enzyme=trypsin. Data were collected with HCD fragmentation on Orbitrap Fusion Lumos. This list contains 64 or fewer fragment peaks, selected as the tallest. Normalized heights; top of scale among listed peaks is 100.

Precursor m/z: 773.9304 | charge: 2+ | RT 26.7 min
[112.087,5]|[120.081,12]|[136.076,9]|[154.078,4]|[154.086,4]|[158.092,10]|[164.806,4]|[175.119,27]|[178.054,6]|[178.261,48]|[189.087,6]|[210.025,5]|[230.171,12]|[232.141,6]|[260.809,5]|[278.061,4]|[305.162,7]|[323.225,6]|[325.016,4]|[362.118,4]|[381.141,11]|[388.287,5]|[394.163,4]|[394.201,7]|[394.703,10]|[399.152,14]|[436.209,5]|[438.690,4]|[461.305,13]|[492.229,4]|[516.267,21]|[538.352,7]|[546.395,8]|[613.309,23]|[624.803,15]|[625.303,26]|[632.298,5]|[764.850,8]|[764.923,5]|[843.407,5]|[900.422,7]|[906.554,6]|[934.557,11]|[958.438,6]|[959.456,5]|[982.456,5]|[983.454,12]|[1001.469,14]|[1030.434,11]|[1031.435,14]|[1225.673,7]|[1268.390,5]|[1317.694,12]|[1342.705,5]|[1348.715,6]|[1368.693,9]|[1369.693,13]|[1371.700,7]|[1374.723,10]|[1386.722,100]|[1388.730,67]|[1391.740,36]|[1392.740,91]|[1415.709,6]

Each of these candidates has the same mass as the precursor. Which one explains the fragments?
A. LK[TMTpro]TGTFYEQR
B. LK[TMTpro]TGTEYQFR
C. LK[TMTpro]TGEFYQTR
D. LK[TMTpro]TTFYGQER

B fits best.

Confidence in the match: firm
Peak assignments:
112.087	immonium R-NH3
120.081	immonium F
136.076	immonium Y
158.092	y1-NH3+
175.119	y1+
305.162	y2-NH3+
492.229	y8-H2O++
546.395	b2+
613.309	y4+
764.923	precursor-H2O++
843.407	y6+
900.422	y7+
906.554	a6+
934.557	b6+
983.454	y8-H2O+
1001.469	y8+
1225.673	b8+